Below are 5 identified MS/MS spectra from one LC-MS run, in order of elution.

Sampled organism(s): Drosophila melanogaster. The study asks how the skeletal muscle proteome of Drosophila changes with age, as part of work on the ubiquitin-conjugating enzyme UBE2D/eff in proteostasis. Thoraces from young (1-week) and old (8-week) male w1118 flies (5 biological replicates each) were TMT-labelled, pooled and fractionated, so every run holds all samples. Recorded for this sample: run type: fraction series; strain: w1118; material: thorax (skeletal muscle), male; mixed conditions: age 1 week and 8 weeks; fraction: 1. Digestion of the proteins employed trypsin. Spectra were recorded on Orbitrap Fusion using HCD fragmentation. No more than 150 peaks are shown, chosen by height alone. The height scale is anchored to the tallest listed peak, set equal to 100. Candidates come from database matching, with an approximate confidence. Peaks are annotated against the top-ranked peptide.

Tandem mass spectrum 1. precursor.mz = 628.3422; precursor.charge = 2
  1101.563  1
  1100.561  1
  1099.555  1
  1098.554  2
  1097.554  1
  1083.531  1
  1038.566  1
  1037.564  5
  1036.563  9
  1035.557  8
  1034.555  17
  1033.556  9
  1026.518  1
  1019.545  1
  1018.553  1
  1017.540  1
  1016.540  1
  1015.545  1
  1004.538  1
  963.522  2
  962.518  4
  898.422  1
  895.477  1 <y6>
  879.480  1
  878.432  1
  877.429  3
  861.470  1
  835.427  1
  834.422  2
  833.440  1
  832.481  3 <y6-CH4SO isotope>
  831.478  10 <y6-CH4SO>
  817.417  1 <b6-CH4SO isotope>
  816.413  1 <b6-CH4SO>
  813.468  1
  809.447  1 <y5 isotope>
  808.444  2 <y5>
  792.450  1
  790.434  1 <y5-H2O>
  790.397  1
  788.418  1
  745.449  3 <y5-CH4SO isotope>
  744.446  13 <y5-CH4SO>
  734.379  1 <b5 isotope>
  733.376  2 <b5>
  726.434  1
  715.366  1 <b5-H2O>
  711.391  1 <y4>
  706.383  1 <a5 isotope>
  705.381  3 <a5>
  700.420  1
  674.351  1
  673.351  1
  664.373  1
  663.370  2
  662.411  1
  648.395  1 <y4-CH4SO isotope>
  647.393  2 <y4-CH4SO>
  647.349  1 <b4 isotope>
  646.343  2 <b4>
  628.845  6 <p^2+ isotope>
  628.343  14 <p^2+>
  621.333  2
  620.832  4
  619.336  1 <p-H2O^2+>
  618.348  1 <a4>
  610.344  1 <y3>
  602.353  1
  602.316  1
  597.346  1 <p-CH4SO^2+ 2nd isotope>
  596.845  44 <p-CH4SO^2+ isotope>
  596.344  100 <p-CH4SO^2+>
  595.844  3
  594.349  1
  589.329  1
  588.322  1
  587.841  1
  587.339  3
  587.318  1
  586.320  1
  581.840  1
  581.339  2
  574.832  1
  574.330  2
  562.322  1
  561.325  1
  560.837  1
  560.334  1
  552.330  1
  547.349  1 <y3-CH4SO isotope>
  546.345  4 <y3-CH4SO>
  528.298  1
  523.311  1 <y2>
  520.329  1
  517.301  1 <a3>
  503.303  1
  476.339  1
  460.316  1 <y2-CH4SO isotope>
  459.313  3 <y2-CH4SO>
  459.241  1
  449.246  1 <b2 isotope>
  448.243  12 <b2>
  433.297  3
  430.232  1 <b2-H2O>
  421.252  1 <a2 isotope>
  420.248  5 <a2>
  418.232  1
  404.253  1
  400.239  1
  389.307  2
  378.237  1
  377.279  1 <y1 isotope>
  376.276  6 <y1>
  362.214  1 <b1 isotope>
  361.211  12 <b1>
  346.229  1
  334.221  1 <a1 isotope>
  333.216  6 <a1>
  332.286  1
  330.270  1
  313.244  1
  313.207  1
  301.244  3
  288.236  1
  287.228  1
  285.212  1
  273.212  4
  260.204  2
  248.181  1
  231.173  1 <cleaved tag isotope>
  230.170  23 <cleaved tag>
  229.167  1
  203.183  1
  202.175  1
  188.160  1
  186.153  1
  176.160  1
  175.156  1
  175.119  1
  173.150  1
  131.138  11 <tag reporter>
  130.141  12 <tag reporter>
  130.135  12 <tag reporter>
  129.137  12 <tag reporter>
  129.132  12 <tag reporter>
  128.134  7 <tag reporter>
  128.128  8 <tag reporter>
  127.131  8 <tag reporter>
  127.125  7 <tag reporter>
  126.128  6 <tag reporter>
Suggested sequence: [TMT6plex]-MSPTSM[Oxidation]K[TMT6plex], 99%
Intensity explained: 74%
Cleavages seen: 6 of 6

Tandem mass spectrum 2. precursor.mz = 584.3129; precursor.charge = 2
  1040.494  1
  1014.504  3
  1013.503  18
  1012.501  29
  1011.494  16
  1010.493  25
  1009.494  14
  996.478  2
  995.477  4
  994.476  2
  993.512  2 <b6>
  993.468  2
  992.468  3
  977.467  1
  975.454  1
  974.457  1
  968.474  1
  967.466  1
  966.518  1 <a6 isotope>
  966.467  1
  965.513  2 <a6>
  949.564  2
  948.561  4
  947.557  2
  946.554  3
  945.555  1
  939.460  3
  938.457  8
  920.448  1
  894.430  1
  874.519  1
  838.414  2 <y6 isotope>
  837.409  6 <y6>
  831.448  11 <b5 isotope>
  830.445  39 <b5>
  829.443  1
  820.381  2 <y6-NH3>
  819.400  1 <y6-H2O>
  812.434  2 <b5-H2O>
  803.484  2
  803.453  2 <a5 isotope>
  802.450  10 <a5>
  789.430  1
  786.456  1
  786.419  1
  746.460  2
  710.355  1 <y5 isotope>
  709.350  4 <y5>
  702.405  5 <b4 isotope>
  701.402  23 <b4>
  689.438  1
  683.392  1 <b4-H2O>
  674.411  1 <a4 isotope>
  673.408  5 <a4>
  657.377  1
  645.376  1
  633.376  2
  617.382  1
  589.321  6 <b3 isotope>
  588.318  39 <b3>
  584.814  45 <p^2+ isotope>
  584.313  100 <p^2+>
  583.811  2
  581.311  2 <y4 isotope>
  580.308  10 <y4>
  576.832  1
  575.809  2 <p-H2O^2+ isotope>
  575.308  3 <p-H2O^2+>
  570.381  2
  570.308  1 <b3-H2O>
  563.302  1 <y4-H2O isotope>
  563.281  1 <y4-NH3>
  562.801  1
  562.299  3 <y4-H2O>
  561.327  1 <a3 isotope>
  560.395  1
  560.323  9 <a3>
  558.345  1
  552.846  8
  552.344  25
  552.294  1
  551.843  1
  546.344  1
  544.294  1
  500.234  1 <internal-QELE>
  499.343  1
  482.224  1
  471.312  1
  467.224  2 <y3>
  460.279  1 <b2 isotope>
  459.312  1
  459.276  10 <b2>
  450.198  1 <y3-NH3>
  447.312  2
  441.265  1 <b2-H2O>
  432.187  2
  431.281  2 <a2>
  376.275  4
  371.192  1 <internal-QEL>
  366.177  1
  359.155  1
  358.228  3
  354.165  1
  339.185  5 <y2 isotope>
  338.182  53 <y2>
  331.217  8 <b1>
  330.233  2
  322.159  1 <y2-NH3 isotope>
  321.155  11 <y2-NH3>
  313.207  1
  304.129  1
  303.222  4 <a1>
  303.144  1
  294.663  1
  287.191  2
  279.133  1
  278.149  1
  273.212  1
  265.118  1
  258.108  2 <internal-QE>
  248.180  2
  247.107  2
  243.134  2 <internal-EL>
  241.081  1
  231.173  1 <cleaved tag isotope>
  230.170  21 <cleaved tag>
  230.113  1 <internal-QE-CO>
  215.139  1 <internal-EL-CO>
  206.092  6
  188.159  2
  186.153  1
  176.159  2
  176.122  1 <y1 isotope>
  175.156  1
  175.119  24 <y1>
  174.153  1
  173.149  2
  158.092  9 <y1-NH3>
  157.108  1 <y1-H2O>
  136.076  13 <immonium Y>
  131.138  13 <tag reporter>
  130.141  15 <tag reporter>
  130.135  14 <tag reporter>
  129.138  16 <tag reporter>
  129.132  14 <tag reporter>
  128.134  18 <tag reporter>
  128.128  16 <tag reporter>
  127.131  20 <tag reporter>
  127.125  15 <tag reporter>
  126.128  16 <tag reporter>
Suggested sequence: [TMT6plex]-TQELEYR, 99%
Intensity explained: 73%
Cleavages seen: 6 of 6

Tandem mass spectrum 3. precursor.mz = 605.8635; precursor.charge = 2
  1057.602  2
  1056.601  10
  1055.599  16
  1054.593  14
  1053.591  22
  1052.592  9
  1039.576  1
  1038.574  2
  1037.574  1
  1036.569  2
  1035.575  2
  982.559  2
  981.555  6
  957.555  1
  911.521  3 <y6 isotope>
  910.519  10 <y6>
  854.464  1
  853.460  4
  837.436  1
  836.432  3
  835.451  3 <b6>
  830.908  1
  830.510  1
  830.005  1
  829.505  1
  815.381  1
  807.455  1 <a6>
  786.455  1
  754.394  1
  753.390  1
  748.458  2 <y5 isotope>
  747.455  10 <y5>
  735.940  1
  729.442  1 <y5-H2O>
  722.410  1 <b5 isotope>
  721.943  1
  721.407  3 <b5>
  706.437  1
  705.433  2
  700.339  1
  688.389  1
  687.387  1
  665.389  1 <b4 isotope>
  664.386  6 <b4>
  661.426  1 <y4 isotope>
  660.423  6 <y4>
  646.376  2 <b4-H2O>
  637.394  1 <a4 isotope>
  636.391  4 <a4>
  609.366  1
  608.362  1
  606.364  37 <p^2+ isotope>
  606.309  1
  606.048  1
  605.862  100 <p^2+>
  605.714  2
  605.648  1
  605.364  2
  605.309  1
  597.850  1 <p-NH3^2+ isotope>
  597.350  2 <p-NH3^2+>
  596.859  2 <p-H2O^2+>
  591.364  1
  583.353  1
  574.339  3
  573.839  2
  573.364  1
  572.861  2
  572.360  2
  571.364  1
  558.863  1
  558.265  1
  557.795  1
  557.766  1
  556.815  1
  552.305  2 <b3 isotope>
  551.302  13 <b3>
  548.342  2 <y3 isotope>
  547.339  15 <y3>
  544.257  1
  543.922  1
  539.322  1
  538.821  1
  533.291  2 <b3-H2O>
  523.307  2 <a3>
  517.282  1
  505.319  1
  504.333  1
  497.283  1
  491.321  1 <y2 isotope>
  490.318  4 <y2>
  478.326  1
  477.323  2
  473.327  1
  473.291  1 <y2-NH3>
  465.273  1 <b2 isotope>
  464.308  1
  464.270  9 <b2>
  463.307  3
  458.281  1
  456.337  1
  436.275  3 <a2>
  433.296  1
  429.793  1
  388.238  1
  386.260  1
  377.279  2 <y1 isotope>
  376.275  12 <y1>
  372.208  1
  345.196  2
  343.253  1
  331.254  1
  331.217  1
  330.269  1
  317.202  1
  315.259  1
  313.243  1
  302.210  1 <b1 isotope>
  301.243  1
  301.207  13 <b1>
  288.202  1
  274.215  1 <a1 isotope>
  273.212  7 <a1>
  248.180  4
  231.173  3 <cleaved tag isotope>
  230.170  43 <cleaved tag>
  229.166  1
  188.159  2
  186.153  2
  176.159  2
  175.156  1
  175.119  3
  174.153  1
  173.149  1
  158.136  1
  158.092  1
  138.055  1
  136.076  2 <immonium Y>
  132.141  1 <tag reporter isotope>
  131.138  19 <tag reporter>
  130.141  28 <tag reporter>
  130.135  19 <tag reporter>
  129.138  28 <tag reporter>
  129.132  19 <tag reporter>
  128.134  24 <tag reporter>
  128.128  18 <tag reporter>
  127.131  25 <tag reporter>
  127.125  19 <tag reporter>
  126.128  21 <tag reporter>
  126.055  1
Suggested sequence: [TMT6plex]-AYSIGNK[TMT6plex], 99%
Intensity explained: 75%
Cleavages seen: 6 of 6

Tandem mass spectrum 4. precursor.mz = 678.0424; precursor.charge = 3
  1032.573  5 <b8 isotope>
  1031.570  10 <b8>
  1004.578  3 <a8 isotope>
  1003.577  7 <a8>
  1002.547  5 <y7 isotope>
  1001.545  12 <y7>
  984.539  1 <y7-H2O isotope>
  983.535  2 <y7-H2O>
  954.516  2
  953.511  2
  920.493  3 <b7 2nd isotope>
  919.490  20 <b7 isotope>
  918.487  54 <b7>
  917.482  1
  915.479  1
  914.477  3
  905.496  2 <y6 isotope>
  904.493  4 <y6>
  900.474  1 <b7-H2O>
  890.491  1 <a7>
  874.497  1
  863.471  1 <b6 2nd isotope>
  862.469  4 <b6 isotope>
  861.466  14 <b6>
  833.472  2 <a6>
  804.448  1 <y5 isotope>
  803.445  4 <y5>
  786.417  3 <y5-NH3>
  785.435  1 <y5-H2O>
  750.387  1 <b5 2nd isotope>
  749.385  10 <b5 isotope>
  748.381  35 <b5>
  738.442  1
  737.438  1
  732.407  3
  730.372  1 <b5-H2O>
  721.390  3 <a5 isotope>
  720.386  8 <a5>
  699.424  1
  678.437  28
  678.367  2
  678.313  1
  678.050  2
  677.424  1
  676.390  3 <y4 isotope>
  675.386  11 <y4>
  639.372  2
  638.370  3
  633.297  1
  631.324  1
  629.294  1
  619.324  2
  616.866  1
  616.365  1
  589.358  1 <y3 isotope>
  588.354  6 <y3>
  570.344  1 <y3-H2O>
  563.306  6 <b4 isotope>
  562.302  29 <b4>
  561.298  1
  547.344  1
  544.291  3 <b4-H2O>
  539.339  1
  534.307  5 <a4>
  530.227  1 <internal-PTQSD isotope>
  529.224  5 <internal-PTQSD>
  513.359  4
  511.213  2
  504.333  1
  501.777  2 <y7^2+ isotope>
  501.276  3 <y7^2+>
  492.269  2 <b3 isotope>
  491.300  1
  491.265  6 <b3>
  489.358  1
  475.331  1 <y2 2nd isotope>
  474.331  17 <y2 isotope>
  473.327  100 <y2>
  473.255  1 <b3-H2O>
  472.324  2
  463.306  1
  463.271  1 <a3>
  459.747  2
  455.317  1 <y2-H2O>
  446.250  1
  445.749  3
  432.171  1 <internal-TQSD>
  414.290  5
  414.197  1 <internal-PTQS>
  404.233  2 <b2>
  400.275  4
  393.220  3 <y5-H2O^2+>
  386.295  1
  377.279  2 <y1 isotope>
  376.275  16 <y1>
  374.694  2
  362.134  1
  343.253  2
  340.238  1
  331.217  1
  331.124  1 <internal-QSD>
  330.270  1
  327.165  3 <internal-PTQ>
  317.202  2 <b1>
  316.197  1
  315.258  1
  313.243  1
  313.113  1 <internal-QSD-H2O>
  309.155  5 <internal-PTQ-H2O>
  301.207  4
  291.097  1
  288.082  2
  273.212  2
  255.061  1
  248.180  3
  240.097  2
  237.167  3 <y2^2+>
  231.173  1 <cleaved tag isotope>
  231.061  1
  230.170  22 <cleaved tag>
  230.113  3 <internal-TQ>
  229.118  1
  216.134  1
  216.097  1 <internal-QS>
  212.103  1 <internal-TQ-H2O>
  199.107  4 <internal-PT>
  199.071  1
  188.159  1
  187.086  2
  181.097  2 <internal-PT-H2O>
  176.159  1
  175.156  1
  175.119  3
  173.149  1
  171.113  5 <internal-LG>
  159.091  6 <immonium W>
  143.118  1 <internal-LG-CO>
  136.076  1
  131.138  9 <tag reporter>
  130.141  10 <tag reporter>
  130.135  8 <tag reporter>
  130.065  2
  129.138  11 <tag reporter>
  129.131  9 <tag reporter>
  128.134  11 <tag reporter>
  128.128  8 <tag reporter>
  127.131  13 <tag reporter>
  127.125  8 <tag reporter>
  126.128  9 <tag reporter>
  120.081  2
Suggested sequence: [TMT6plex]-SSSAWLGLPTQSDPK[TMT6plex], 99%
Intensity explained: 82%
Cleavages seen: 14 of 14

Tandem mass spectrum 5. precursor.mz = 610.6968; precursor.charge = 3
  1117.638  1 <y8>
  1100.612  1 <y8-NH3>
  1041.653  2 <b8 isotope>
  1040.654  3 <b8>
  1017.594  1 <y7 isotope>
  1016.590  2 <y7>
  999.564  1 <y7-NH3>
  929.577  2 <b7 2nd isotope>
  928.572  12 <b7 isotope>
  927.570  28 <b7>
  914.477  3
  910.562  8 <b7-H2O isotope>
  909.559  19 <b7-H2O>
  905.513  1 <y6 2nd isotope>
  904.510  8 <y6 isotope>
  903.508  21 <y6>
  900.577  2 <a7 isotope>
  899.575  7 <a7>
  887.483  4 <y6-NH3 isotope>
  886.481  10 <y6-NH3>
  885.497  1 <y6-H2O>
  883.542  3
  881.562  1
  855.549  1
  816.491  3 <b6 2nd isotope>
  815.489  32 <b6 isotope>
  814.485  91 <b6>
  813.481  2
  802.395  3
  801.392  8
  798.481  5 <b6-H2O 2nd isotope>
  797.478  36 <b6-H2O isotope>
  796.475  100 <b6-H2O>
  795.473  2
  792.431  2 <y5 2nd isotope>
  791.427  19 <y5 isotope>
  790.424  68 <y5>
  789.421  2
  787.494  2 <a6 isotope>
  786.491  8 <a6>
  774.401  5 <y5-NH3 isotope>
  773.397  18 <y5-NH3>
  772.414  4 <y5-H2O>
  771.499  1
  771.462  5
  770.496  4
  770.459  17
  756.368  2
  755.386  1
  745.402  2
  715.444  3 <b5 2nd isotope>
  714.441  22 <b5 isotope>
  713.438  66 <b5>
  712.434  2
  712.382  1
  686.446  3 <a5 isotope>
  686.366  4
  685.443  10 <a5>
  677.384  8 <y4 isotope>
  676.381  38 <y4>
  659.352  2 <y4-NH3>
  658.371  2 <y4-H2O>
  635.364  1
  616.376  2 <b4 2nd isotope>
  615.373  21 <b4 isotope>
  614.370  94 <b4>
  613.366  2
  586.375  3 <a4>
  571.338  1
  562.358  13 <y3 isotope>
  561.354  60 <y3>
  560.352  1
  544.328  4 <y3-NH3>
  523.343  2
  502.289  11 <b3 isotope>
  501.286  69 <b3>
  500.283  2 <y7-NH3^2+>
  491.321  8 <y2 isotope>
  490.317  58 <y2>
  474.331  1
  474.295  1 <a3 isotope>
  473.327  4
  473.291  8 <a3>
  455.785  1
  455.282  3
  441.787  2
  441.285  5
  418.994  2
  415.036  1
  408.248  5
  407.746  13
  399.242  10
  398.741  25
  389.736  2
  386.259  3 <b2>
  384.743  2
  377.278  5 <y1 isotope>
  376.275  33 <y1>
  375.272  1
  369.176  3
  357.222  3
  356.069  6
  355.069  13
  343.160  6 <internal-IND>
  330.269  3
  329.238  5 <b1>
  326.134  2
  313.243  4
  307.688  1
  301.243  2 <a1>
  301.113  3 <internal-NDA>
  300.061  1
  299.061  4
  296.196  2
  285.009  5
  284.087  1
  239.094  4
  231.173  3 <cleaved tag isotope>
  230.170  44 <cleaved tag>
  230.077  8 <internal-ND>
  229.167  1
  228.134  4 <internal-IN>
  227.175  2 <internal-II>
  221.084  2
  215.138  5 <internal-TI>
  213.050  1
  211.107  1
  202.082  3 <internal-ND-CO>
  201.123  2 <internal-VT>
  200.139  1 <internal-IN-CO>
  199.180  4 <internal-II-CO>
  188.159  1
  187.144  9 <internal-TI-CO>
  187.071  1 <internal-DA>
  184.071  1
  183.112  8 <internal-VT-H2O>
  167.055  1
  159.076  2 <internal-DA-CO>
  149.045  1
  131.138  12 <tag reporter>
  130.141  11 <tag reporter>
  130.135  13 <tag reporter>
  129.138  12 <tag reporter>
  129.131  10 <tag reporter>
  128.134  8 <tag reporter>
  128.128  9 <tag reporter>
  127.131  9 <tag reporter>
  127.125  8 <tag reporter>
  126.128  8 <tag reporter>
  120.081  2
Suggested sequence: [TMT6plex]-VGDLVTIINDANK[TMT6plex], 99%
Intensity explained: 86%
Cleavages seen: 12 of 12